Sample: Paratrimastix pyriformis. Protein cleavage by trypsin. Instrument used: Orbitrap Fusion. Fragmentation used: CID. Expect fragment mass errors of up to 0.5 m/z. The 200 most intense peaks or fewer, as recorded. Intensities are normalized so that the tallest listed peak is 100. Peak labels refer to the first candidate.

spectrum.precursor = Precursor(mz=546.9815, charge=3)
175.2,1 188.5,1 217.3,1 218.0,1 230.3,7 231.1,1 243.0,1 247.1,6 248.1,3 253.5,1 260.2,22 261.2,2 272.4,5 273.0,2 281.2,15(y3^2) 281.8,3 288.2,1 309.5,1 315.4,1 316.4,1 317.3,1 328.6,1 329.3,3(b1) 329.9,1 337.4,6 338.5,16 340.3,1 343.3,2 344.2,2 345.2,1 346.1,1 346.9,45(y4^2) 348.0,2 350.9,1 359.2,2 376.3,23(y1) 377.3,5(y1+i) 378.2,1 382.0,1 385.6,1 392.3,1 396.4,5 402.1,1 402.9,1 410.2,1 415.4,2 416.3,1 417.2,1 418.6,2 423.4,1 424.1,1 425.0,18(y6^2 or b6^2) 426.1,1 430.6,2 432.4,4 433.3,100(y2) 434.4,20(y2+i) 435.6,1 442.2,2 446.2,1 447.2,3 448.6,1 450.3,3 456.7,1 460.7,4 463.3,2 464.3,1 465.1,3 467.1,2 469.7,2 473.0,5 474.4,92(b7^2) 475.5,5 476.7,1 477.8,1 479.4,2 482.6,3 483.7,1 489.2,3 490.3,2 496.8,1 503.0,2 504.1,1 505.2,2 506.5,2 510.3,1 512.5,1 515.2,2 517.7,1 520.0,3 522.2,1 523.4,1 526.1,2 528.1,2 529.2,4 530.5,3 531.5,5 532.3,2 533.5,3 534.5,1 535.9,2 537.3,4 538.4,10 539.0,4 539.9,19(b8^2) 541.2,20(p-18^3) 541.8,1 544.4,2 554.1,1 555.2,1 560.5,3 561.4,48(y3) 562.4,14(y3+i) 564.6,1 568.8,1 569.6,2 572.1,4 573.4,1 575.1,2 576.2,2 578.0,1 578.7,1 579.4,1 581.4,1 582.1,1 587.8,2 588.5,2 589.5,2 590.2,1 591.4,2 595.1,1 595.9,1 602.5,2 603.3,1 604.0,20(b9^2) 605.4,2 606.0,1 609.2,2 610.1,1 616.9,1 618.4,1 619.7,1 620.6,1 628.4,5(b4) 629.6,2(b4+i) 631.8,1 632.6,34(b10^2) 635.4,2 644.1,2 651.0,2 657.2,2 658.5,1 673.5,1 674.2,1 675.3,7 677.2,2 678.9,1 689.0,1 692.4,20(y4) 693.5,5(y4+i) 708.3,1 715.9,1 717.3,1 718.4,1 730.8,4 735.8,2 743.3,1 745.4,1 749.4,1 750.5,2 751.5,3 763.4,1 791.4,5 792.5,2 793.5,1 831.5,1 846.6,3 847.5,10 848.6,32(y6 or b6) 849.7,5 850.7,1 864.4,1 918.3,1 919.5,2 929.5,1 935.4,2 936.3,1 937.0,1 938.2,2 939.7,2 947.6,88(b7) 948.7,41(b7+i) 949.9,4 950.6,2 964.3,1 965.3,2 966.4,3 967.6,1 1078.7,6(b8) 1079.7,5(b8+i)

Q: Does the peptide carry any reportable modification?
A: Yes. To report: a TMT 6/10/11-plex tag on the N-terminus and a TMT 6/10/11-plex tag on K11.

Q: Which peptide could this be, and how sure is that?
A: (tmt)-VLADYGVMQGK(tmt) [confident, 99%]

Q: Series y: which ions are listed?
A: y1, y2, y3 and y4.

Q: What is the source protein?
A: SET domain-containing protein (PAPYR_1816, A0ABQ8UWG2), residues 411 to 421.

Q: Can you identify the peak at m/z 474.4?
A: m/z 474.4 is due to b7^2, that is, the first 7 residues (VLADYGV), charge 2+.